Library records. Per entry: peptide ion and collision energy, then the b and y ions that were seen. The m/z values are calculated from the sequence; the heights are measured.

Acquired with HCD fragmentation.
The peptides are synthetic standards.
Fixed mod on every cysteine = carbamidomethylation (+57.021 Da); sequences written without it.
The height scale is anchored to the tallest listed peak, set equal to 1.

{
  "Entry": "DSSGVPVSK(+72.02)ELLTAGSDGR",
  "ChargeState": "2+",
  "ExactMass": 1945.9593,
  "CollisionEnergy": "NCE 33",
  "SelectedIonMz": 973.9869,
  "productMz": [175.12,203.07,232.14,290.10,347.12,347.17,434.20,446.19,491.22,543.24,562.26,642.31,663.31,729.34,751.40,776.39,889.47,1018.52,1218.63,1305.66,1404.73,1501.79],
  "abundance": [0.081,0.087,0.296,0.021,0.232,0.025,0.024,0.096,0.146,0.023,0.153,0.020,0.291,0.009,0.097,0.213,0.208,0.202,0.121,0.397,0.064,1.000],
  "assignment": ["y1","b2","y2","b3","b4","y3","y4","b5","y5","b6","y6","b7","y7","b8","y14^2","y8","y9","y10","y11","y12","y13","y14"]
}

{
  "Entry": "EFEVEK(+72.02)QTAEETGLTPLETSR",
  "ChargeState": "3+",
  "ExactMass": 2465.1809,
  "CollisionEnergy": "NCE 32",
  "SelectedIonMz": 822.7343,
  "productMz": [175.12,262.15,277.12,303.17,351.69,363.20,402.22,406.16,481.73,492.24,505.23,567.77,602.31,605.33,632.29,634.27,702.38,803.43,832.39,834.39,916.51,931.44,962.45,973.53,981.49,1063.49,1074.58,1103.03,1134.53,1203.62,1263.57,1332.66],
  "abundance": [0.141,0.040,0.153,0.013,0.239,0.111,0.107,0.129,0.011,0.086,0.053,0.009,0.056,0.083,0.024,0.081,1.000,0.451,0.005,0.080,0.137,0.013,0.078,0.352,0.009,0.026,0.260,0.003,0.085,0.055,0.045,0.026],
  "assignment": ["y1","y2","b2","y5^2","y6^2","y3","y7^2","b3","b7^2","y4","b4","b9^2","y11^2","y5","b10^2","b5","y6","y7","b14^2","b6","y8","b16^2","b7","y9","y17^2","b8","y10","b19^2","b9","y11","b10","y12"]
}

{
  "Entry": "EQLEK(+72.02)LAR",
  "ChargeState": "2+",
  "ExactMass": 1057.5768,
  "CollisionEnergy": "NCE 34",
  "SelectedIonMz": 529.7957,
  "productMz": [175.12,246.16,258.11,344.70,359.24,371.19,401.25,559.36,688.40,801.48,929.54],
  "abundance": [0.396,0.329,0.205,0.021,0.437,0.029,0.061,0.639,0.827,1.000,0.018],
  "assignment": ["y1","y2","b2","y5^2","y3","b3","y6^2","y4","y5","y6","y7"]
}

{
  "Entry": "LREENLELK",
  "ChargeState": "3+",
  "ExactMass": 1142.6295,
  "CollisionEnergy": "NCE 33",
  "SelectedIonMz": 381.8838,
  "productMz": [147.11,260.20,270.19,389.24,399.24,502.32,528.28,642.32],
  "abundance": [1.000,0.715,0.352,0.245,0.266,0.151,0.581,0.817],
  "assignment": ["y1","y2","b2","y3","b3","y4","b4","b5"]
}

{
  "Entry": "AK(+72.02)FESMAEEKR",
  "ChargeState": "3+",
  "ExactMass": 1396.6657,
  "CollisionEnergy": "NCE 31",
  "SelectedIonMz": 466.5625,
  "productMz": [175.12,210.12,281.15,303.21,316.67,382.19,419.19,419.23,425.71,432.26,490.23,561.30,563.76,632.34,635.30,663.82,763.38,850.41,979.45],
  "abundance": [0.293,0.006,0.004,0.031,0.034,0.018,0.003,0.013,0.033,0.349,0.026,0.055,0.050,1.000,0.008,0.019,0.014,0.059,0.016],
  "assignment": ["y1","b3^2","y4^2","y2","y5^2","y6^2","b7^2","b3","y7^2","y3","y8^2","y4","y9^2","y5","b5","y10^2","y6","y7","y8"]
}